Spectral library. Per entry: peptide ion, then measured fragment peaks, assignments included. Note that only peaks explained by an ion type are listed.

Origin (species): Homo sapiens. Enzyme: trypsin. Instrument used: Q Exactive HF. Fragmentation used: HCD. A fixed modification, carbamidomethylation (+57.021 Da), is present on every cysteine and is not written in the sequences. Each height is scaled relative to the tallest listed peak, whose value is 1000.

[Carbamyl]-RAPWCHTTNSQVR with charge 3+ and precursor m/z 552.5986
  {133.043, 393} = immonium C(cam)
  {158.092, 292} = y1-NH3
  {159.092, 173} = immonium W
  {175.119, 927} = y1
  {200.115, 230} = b1
  {271.151, 228} = b2
  {489.282, 215} = y4
  {526.291, 162} = a4
  {554.281, 423} = b4
  {586.297, 122} = y5-NH3
  {603.316, 400} = y5
  {697.288, 162} = b5-NH3
  {704.365, 1000} = y6
  {714.312, 617} = b5
  {787.392, 119} = y7-H2O
  {805.418, 934} = y7
  {924.465, 124} = y8-H2O
  {942.470, 297} = y8
Posterior probability: 0.90

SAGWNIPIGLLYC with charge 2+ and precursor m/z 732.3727
  {133.043, 162} = immonium C(cam)
  {136.076, 438} = immonium Y
  {159.091, 278} = immonium W
  {179.048, 1000} = y1
  {244.108, 81} = int(GW)
  {268.165, 270} = int(PIG)
  {284.196, 168} = int(IGL)
  {301.128, 66} = int(WN)
  {342.112, 649} = y2
  {358.151, 80} = int(GWN)
  {381.250, 365} = int(IPIG)
  {455.195, 92} = y3
  {494.333, 258} = int(PIGLL)
  {499.195, 68} = b5-NH3
  {516.221, 71} = b5
  {611.292, 77} = b6-H2O
  {612.282, 123} = b6-NH3
  {629.303, 191} = b6
  {657.398, 141} = int(PIGLLY)
  {835.437, 280} = y7
  {896.463, 62} = b9
  {1009.543, 75} = b10
Posterior probability: 0.99